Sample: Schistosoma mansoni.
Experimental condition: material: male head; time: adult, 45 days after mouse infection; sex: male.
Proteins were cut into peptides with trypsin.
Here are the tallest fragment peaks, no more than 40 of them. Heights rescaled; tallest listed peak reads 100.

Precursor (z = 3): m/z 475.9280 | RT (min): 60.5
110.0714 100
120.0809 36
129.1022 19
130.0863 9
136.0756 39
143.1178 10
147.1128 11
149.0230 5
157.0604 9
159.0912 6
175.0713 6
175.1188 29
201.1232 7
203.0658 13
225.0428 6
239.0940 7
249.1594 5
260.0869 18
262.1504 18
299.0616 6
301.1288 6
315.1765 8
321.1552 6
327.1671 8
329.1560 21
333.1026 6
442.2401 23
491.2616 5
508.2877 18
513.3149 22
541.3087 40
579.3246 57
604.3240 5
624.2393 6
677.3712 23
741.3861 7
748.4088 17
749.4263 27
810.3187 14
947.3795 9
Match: RGDLVHAGFANLR
Chance of being right: 0.99
Chemical formula: C62H100N22O17 | Matched intensity: 48% | Cleavages seen: 6 of 12 | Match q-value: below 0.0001 | Protein match: Protein phosphatase methylesterase 1 (S33 family) (A0A3Q0KVD4) | Residues: 239-251 | Residues the ladder does not order: R1-D3, G8-L12
Labelled peaks: immonium H (110.0714) | immonium F (120.0809) | y1 (175.1188) | b5-H2O^2+ (262.1504) | b3 (329.1560) | b4 (442.2401) | a5 (513.3149) | b5 (541.3087) | y6 (677.3712) | y7 (748.4088)